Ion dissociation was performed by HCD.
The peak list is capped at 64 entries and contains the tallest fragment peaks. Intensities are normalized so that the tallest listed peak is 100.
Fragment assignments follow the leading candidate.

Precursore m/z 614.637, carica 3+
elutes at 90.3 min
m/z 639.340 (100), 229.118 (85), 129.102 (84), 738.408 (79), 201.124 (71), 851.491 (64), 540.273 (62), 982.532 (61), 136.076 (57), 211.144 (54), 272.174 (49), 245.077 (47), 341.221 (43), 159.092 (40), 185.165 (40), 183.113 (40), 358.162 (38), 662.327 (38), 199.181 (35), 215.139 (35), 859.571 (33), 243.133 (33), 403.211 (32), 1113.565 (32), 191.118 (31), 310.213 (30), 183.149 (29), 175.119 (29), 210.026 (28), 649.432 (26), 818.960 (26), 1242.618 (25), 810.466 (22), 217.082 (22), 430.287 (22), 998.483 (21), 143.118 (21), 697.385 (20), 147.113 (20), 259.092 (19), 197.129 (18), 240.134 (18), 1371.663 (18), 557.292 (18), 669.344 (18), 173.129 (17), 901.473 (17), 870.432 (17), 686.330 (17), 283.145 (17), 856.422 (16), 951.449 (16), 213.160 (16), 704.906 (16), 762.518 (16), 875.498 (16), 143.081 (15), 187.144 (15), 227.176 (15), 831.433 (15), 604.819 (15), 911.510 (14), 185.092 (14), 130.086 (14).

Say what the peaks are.
175.119	y1
272.174	y2
403.211	y3
540.273	y4
639.340	y5
738.408	y6
851.491	y7
982.532	y8
1113.565	y9
557.292	y9 2+
1242.618	y10
1371.663	y11
686.330	y11 2+
229.118	b2
358.162	b3
201.124	a2

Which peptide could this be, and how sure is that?
LDELEEMMLVVHMPR (confident)

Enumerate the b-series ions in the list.
b2 and b3.

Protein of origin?
Antithrombin-III (SERPINC1, P01008), residues 340 to 354.

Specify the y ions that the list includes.
y1, y2, y3, y4, y5, y6, y7, y8, y9, y10 and y11.

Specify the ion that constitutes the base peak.
m/z 639.340 = y5; the last 5 residues (VHMPR), charge 1+.